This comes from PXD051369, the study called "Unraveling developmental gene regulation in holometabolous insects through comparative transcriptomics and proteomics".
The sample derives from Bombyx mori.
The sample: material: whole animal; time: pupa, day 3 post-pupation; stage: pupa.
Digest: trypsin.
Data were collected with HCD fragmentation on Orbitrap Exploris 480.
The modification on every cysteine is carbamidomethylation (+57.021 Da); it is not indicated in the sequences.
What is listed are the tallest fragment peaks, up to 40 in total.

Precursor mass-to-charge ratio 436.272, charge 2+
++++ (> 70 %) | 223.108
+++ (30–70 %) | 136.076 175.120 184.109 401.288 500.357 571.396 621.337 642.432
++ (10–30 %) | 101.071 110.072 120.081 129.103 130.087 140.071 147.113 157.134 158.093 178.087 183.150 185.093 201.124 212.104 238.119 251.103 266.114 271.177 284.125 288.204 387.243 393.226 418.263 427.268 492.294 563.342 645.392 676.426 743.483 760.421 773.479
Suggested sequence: QTAAVLLR
Certainty: 0.99
Lower-ranked matches: n/a
Modifications: none; Monoisotopic mass: 870.5287 Da; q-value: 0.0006; Observed mass: 870.529 Da
Annotated peaks:
101.071  a1
158.093  y1-NH3
175.120  y1
212.104  b2-H2O
271.177  y2-NH3
284.125  b3-NH3
288.204  y2
401.288  y3
427.268  p-H2O++
500.357  y4
571.396  y5
642.432  y6
743.483  y7